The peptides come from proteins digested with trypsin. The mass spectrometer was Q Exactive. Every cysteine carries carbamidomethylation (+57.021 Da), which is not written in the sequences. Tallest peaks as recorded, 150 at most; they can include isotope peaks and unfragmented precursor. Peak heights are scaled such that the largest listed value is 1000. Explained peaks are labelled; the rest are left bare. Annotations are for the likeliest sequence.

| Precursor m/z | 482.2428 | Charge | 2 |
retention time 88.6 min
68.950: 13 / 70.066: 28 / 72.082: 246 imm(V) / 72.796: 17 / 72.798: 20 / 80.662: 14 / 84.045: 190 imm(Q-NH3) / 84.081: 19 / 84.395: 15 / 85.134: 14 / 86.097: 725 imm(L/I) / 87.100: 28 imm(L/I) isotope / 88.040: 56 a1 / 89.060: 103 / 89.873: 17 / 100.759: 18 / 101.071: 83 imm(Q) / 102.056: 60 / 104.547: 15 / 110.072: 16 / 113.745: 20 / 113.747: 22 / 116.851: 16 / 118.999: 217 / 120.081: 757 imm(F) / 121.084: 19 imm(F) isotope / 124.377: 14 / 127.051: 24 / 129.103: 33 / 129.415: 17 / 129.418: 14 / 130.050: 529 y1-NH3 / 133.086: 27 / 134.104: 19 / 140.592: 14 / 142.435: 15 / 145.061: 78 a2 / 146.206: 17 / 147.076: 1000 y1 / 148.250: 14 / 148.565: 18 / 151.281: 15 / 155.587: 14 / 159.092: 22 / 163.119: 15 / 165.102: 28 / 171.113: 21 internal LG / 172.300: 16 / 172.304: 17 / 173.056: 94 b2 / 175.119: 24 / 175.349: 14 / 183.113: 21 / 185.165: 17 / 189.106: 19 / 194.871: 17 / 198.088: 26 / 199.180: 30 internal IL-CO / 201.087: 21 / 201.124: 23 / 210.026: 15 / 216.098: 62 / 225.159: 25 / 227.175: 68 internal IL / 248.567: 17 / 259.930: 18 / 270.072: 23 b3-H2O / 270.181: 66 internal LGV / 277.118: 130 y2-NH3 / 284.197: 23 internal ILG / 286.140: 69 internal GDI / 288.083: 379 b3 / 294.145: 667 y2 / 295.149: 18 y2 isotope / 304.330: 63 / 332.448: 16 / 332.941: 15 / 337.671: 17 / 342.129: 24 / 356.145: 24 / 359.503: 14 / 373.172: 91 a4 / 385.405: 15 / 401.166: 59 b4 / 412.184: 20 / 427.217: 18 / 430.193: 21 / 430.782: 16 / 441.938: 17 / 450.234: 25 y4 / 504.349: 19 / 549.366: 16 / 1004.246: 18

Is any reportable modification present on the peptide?
Nope.

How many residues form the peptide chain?
Its length is 9 residues.

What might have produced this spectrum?
DGDILGVFQ (prob. 98%)

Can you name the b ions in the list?
b2, b3 and b4.

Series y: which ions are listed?
y1, y2 and y4.